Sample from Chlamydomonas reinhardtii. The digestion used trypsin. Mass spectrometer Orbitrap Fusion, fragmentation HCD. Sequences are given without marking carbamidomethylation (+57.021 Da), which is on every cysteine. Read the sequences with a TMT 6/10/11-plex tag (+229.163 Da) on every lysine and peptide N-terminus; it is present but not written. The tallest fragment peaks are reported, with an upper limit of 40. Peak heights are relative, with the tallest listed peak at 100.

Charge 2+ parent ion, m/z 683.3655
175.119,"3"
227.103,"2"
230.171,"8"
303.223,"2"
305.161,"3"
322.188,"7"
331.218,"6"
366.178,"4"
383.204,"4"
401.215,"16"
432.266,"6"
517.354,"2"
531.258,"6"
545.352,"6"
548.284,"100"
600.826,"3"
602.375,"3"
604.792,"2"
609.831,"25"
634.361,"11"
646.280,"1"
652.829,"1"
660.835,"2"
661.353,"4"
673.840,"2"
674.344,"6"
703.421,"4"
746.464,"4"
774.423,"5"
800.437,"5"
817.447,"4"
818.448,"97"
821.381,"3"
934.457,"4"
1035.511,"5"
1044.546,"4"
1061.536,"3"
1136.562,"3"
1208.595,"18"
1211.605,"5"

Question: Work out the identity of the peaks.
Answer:
- 227.103: internal-PE
- 230.171: cleaved tag
- 303.223: a1
- 305.161: y2-NH3
- 322.188: y2
- 331.218: b1
- 383.204: internal-PER
- 432.266: b2
- 517.354: a3
- 531.258: y4-NH3
- 545.352: b3
- 548.284: y4
- 600.826: b9++
- 602.375: b4
- 646.280: y5-NH3
- 703.421: b5
- 800.437: b6-H2O
- 818.448: b6
- 821.381: y7
- 934.457: y8
- 1035.511: y9
- 1044.546: b8

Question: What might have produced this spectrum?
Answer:
1) TTLGTDPERF 99%

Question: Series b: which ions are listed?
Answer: b1, b2, b3, b4, b5, b6, b8 and b9.

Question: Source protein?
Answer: FAS1 domain-containing protein (CHLRE_09g393450v5, A0A2K3DDB9), residues 83 to 92; it is shared, with other genes numbering 1.

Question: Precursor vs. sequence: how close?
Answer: Calc. m/z 683.3642, error +1.9 ppm.

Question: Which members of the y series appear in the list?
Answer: y2, y4, y7, y8 and y9.